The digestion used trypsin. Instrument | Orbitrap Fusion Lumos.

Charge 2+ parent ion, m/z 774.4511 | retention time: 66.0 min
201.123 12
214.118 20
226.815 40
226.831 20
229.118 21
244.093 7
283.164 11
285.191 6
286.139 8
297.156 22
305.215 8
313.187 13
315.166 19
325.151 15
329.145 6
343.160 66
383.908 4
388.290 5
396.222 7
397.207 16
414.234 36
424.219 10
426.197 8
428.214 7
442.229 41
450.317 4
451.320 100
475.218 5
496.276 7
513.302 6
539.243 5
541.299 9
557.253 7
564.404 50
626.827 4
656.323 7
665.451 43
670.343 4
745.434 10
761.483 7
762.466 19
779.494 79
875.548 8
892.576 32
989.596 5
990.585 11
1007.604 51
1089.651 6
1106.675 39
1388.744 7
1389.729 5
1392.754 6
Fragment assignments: 201.123 [a2] | 214.118 [int GGV] | 229.118 [b2] | 244.093 [int EGG] | 286.139 [b3] | 305.215 [whole tag] | 313.187 [int GGVV] | 315.166 [a4] | 325.151 [b4-H2O] | 343.160 [b4] | 414.234 [a5] | 424.219 [b5-H2O] | 442.229 [b5] | 451.320 [y1] | 513.302 [a6] | 541.299 [b6] | 564.404 [y2] | 656.323 [b7] | 665.451 [y3] | 761.483 [y4-H2O] | 762.466 [y4-NH3] | 779.494 [y4] | 875.548 [y5-NH3] | 892.576 [y5] | 989.596 [y6-H2O] | 990.585 [y6-NH3] | 1007.604 [y6] | 1089.651 [y7-NH3] | 1106.675 [y7]
Peptide call: VEGGVVDLNTLK[TMTpro] (very high, 99%)
Modified residues: a TMTpro tag on K12; Monoisotopic mass: 1546.8891 Da; Mass error: -0.9 ppm; Explained intensity: 78%; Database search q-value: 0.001; Precursor neutral mass: 1546.888 Da; Order not shown by the fragments: V1-E2